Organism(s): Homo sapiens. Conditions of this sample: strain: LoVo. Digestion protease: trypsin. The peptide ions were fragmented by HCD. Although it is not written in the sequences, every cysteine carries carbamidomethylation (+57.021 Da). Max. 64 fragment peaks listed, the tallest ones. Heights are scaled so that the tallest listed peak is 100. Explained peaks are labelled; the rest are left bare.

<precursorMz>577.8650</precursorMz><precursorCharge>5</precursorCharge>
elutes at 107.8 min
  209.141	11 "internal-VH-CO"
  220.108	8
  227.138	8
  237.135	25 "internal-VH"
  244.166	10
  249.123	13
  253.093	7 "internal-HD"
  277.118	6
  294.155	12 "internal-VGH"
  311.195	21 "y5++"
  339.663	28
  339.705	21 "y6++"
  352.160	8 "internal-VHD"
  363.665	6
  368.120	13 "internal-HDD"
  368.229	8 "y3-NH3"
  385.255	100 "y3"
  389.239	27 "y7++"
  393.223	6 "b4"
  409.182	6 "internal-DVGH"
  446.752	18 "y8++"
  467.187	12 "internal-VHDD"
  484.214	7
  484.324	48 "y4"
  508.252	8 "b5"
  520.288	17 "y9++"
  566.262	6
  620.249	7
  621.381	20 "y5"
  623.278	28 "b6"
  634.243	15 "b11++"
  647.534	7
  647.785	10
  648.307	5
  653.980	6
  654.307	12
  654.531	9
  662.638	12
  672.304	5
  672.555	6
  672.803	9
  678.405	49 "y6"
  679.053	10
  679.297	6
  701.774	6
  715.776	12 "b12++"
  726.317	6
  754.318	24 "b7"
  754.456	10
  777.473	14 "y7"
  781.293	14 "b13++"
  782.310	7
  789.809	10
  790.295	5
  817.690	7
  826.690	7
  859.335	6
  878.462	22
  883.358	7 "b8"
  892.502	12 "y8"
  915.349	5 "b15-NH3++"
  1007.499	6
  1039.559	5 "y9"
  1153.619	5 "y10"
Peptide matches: {"GVVHDDMECSHYMK(carb)NFDVGHVPIR": 0.99}
Chemical formula: C123H185N37O38S3
Protein match: Methionine aminopeptidase 2 (METAP2, P50579)
Measured neutral mass: 2884.289 Da